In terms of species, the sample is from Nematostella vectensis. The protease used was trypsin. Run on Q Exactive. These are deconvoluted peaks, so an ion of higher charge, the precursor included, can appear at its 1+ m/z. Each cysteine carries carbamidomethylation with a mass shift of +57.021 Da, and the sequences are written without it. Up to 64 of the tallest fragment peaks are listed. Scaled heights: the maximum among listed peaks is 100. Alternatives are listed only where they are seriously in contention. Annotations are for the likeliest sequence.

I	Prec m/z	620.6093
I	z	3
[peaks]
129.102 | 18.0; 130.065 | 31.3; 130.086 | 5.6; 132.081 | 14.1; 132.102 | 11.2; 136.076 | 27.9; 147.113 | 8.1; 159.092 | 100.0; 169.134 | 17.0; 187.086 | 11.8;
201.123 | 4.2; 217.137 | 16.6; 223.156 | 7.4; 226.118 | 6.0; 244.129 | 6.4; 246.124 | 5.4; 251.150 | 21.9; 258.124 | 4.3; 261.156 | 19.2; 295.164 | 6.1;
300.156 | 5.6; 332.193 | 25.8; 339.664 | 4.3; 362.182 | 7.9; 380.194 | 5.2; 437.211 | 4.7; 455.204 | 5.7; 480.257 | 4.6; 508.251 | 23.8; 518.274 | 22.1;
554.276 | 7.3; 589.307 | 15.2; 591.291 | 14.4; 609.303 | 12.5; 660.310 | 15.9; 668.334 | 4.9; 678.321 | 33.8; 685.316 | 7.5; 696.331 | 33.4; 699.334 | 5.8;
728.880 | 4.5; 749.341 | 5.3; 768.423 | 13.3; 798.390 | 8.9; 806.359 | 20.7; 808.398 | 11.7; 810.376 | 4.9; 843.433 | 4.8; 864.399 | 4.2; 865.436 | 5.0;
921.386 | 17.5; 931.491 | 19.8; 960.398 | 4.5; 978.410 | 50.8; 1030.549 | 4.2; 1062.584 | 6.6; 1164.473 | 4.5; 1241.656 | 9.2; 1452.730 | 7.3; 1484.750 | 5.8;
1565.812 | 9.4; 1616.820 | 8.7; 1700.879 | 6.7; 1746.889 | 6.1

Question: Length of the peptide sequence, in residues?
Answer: 17 residues long.

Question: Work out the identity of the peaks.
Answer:
- 147.113: y1 +K
- 261.156: y2 +N
- 332.193: y3 +A
- 518.274: y4 +W
- 589.307: y5 +A
- 295.164: y5²⁺
- 749.341: y6 +C
- 806.359: y7 +G
- 921.386: y8 +D
- 978.410: y9 +G
- 1164.473: y10 +W
- 251.150: b2 +HL
- 380.194: b3 +E
- 437.211: b4 +G
- 508.251: b5 +A
- 609.303: b6 +T
- 696.331: b7 +S
- 129.102: y1-H2O
- 130.086: y1-NH3
- 244.129: y2-NH3
- 960.398: y9-H2O
- 362.182: b3-H2O
- 591.291: b6-H2O
- 678.321: b7-H2O
- 339.664: b7-H2O²⁺
- 864.399: b8-H2O
- 223.156: a2
- 480.257: a5
- 668.334: a7
- 258.124: int(AW)
- 300.156: int(LEG)
- 159.092: immonium W

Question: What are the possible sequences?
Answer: HLEGATSWGDGCAWANK (0.99)

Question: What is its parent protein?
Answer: Peptidase S1 domain-containing protein (NEMVEDRAFT_v1g124911, A7SNJ9), residues 200 to 216.